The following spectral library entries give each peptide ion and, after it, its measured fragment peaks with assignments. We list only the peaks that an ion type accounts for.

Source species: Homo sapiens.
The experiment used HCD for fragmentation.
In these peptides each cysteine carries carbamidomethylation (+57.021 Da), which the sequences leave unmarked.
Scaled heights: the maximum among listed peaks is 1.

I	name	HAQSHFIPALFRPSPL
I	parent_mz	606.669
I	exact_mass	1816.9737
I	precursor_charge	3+
# Mass, rel_int, label
997.588, 1.00, y(9)
821.407, 0.35, b(7)
561.256, 0.33, b(5)
120.082, 0.31, Imm-F
708.324, 0.25, b(6)
829.499, 0.19, y(7)
354.666, 0.18, b(6)++
169.098, 0.16, PA internal
716.409, 0.14, y(6)
499.299, 0.12, y(9)++
900.536, 0.11, y(8)
229.157, 0.09, y(2)
411.208, 0.07, b(7)++
793.414, 0.06, a(7)
141.103, 0.06, PA-CO internal
110.072, 0.05, Imm-H
543.245, 0.05, b(5)-H2O
1110.673, 0.03, y(10)
569.341, 0.03, y(5)
281.131, 0.03, b(5)++
282.183, 0.02, IPA internal
533.261, 0.02, a(5)
680.330, 0.02, a(6)
803.397, 0.02, b(7)-H2O
690.310, 0.02, b(6)-H2O
209.104, 0.02, b(2)
585.354, 0.02, PALFR internal
495.255, 0.01, b(9)++
319.153, 0.01, b(3)-H2O
Posterior probability: 99%

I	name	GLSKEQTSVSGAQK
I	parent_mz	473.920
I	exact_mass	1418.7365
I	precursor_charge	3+
# Mass, rel_int, label
143.118, 1.00, a(2)
129.103, 0.76, y(1)-H2O
490.265, 0.53, y(5)
171.113, 0.22, b(2)
403.229, 0.18, y(4)
216.134, 0.18, SK internal
589.333, 0.15, y(6)
101.072, 0.15, Imm-Q
258.142, 0.13, b(3)
676.368, 0.12, y(7)
625.318, 0.11, y(12)++
275.171, 0.11, y(2)
147.113, 0.11, y(1)
102.056, 0.10, Imm-E
1034.505, 0.09, y(10)
159.113, 0.08, SV-CO internal
345.178, 0.08, SKE internal
216.098, 0.07, SGA internal
407.210, 0.07, b(8)-H2O++
346.208, 0.07, y(3)
257.161, 0.07, y(2)-H2O
777.412, 0.04, y(8)
240.134, 0.04, b(3)-H2O
129.066, 0.04, GA internal
130.086, 0.04, y(1)-NH3
905.466, 0.04, y(9)
616.813, 0.03, y(12)-NH3++
198.125, 0.03, SK-H2O internal
145.061, 0.03, SG internal
344.156, 0.03, SGAQ internal
813.408, 0.03, b(8)-H2O
187.108, 0.03, SV internal
616.316, 0.03, y(12)-H2O++
744.388, 0.02, b(7)
200.103, 0.02, AQ internal
497.274, 0.02, b(5)-H2O
1016.499, 0.02, y(10)-H2O
Posterior probability: 99%

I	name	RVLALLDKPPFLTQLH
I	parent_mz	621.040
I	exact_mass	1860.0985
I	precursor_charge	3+
# Mass, rel_int, label
476.766, 1.00, y(8)++
781.492, 0.70, b(7)
909.588, 0.62, b(8)
156.077, 0.50, y(1)
666.466, 0.35, b(6)
952.521, 0.35, y(8)
855.472, 0.34, y(7)
503.824, 0.27, b(9)++
110.071, 0.25, Imm-H
553.386, 0.23, b(5)
428.235, 0.15, y(7)++
120.081, 0.12, b(2)-NH3++
638.473, 0.08, a(6)
440.299, 0.08, b(4)
498.266, 0.07, y(4)
269.158, 0.07, y(2)
244.128, 0.07, DK internal
494.818, 0.05, b(9)-H2O++
540.814, 0.04, y(9)++
853.529, 0.04, b(15)++
615.365, 0.04, precursor-NH3+++
684.371, 0.04, PPFLTQ internal
796.984, 0.04, b(14)++
892.565, 0.04, b(8)-NH3
758.413, 0.04, y(6)
587.321, 0.03, PFLTQ internal
700.401, 0.03, PFLTQL internal
455.262, 0.03, PPFL internal
397.217, 0.03, y(3)
764.466, 0.03, b(7)-NH3
525.385, 0.03, a(5)
251.149, 0.03, y(2)-H2O
369.261, 0.03, b(3)
611.352, 0.02, y(5)
556.315, 0.02, PPFLT internal
342.179, 0.02, PPF internal
Posterior probability: 99%

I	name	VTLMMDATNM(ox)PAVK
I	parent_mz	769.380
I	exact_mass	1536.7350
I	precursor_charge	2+
# Mass, rel_int, label
296.198, 1.00, b(3)-H2O
414.273, 0.86, y(4)
183.114, 0.60, b(2)-H2O
962.461, 0.52, y(9)
898.461, 0.43, y(9)-CH4SO
1029.505, 0.43, y(10)-CH4SO
847.441, 0.31, y(8)
215.140, 0.28, TL internal
675.352, 0.25, y(6)
783.441, 0.23, y(8)-CH4SO
712.401, 0.22, y(7)-CH4SO
169.098, 0.14, PA internal
129.103, 0.14, y(1)-H2O
346.180, 0.13, TLM internal
201.124, 0.13, b(2)
314.208, 0.13, b(3)
187.145, 0.13, TL-CO internal
1160.550, 0.12, y(11)-CH4SO
217.139, 0.12, LM-CO internal
173.129, 0.12, a(2)
1224.546, 0.11, y(11)
130.087, 0.11, y(1)-NH3
147.114, 0.11, y(1)
246.184, 0.11, y(2)
776.405, 0.08, y(7)
245.133, 0.08, LM internal
268.167, 0.07, PAV internal
247.074, 0.06, MD internal
263.089, 0.06, MM internal
Posterior probability: 99%